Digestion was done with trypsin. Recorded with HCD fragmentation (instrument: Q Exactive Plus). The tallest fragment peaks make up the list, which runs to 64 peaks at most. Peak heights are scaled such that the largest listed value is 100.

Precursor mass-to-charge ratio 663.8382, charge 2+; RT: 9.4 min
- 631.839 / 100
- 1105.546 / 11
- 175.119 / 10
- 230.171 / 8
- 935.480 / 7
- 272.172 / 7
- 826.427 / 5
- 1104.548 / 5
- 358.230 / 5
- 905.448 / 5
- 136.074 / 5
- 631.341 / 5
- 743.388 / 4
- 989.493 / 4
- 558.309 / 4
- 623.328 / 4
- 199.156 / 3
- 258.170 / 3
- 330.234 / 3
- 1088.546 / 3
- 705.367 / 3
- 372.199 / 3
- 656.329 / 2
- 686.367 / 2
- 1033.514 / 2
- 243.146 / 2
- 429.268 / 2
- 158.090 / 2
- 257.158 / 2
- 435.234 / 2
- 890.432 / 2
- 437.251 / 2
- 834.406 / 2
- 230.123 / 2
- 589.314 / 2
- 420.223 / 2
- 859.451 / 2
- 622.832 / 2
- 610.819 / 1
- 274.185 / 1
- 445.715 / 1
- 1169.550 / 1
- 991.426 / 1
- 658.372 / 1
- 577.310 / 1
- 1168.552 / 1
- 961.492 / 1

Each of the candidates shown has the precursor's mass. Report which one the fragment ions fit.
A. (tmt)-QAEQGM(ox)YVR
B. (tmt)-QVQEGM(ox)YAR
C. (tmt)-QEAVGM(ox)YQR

(tmt)-QAEQGM(ox)YVR, option A. Per candidate, the matched b and y ions number 9 for A, 2 for B and 3 for C.

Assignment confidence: 99%
Peak assignments:
y1: 175.12
y2: 274.19
y3: 437.25
b1: 358.23
b2: 429.27
b3: 558.31
b4: 686.37
b5: 743.39
b6: 890.43
y1-NH3: 158.09
y2-NH3: 257.16
y3-NH3: 420.22
y5-CH4SO: 577.31
y6-CH4SO: 705.37
y7-CH4SO: 834.41
y8-CH4SO: 905.45
b6-CH4SO: 826.43
b7-CH4SO: 989.49
a1: 330.23
a4: 658.37
p-CH4SO 2+: 631.84
Imm-Y: 136.07
intact tag: 230.17